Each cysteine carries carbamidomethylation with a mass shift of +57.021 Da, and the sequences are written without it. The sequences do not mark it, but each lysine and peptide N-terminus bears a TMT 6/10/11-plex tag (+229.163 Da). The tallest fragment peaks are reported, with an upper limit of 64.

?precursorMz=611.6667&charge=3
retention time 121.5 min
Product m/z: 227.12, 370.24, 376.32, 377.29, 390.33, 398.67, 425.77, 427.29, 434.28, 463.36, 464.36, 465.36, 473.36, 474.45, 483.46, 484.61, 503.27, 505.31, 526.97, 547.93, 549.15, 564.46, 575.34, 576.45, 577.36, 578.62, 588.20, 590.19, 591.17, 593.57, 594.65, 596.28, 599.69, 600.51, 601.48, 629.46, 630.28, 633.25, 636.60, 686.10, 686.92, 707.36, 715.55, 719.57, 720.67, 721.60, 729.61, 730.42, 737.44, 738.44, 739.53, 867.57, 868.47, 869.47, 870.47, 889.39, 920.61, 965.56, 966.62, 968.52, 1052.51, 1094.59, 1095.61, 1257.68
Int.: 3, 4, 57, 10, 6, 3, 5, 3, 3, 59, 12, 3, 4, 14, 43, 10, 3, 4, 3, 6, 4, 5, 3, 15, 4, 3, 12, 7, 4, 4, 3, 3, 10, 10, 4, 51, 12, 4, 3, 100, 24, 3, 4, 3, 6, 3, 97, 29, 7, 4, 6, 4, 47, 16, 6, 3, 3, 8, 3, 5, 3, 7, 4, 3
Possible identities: {"SGVYTMPEYLSK": 0.99}
Modifications: only the fixed ones; Monoisotopic mass: 1831.9796 Da; Precursor mass error: -0.7 ppm; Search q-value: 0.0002; From protein: Sodium/myo-inositol cotransporter (SLC5A3, P53794); Residues: 104-115; Protein's organism: Homo sapiens; Precursor neutral mass: 1831.978 Da; Order taken from the database: S1-V3, M6-E8
Annotated peaks: 376.32: y1 +K; 463.36: y2 +S; 576.45: y3 +L; 739.53: y4 +Y; 370.24: y4++; 599.69: y8++; 473.36: b3 +SGV; 737.44: b5 +YT; 1094.59: b8 +MPE; 547.93: b8++; 1257.68: b9 +Y; 629.46: b9++; 686.10: b10++ +L; 729.61: b11++ +S; 474.45: b7-H2O++ or y6-H2O++; 483.46: y6++ or b7++; 868.47: y5 or b6; 965.56: y6 or b7; 377.29: y1 iso1; 464.36: y2 iso1; 577.36: y3 iso1; 738.44: b5 iso1; 1095.61: b8 iso1

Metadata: The sample derives from Homo sapiens. Proximity-labeling proteomics compared the interaction partners of the closely related G protein subunits Gαi1 and Gαi2 to explain why Gαi1 engages targets such as PDZ-RhoGEF more strongly. Labeled proteins were digested on bead, multiplexed with TMT 11-plex and fractionated, so each run mixes all conditions. For digestion, trypsin was used. Fragment spectra were generated by CID and measured on Orbitrap Fusion. Fragment masses are of low resolution, good to about 0.5 m/z.